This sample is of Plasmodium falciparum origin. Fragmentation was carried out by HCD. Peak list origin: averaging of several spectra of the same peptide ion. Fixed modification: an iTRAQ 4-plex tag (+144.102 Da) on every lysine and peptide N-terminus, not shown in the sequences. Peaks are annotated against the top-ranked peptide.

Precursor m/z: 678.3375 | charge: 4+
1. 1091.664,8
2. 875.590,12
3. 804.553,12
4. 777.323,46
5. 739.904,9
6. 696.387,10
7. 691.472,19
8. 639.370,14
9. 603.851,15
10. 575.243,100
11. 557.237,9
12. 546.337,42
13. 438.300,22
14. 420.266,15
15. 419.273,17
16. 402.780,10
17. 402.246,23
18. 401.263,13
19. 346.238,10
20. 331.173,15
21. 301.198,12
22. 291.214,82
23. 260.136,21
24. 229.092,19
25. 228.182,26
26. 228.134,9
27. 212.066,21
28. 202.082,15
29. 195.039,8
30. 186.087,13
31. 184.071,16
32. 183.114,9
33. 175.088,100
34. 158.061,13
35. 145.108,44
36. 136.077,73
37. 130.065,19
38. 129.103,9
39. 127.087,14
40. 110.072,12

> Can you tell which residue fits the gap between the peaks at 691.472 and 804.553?
Gap of 113.081 observed, consistent with residue mass 113.084 for leucine or isoleucine (L/I).

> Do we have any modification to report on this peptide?
Yes, specifically oxidation on W5.

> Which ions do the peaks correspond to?
291.214 is y1 +K; 419.273 is y2 +Q; 691.472 is y3 +K; 346.238 is y3^2; 804.553 is y4 +L; 402.780 is y4^2; 875.590 is y5 +A; 438.300 is y5^2; 1091.664 is y7 +SE; 546.337 is y7^2; 603.851 is y8^2 +D; 639.370 is y9^2 +A; 696.387 is y10^2 +N; 739.904 is y11^2 +S; 260.136 is b1 +D; 331.173 is b2 +A; 575.243 is b4 +ED; 777.323 is b5 +W[+15.9949]; 401.263 is y2-18; 402.246 is y2-17; 557.237 is b4-18; 184.071 is internal-NS-18; 186.087 is internal-NA; 202.082 is internal-NS; 228.134 is internal-LN; 229.092 is internal-NN; 145.108 is whole tag

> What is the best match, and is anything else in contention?
DAEDW[+15.9949]LNNNSNADSEALKQK
Assignment confidence: 0.99
Other contenders: n/a

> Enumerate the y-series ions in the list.
y1, y2, y3, y4, y5, y7, y8, y9, y10 and y11.

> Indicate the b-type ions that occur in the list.
b1, b2, b4 and b5.